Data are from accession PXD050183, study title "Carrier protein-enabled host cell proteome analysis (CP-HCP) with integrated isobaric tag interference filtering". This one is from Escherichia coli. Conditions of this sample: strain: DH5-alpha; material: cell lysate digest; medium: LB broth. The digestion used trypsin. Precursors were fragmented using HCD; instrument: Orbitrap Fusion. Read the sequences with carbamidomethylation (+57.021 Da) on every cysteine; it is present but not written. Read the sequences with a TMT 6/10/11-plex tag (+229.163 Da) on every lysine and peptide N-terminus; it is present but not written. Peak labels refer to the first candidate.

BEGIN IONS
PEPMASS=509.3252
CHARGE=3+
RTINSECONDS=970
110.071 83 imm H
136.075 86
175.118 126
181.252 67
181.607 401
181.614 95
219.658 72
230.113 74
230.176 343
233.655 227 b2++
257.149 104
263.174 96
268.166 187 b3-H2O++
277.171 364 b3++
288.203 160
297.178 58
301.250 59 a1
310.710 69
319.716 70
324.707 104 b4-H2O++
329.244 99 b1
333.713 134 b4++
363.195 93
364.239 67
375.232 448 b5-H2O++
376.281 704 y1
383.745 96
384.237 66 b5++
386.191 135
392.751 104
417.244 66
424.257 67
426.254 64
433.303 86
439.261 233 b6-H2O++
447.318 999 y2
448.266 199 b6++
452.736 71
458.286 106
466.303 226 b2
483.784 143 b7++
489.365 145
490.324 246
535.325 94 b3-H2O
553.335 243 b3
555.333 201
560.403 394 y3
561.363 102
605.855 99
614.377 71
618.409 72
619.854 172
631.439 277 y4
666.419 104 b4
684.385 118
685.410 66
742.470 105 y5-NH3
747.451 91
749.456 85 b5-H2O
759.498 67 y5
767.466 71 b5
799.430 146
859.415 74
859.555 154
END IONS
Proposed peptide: VHSLTQALAK
Certainty: very strong
Calculated mass: 1524.9394 Da | Precursor error: +9.4 ppm | Explained intensity: 56% | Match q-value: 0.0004 | Organism: Escherichia coli | Order not shown by the fragments: none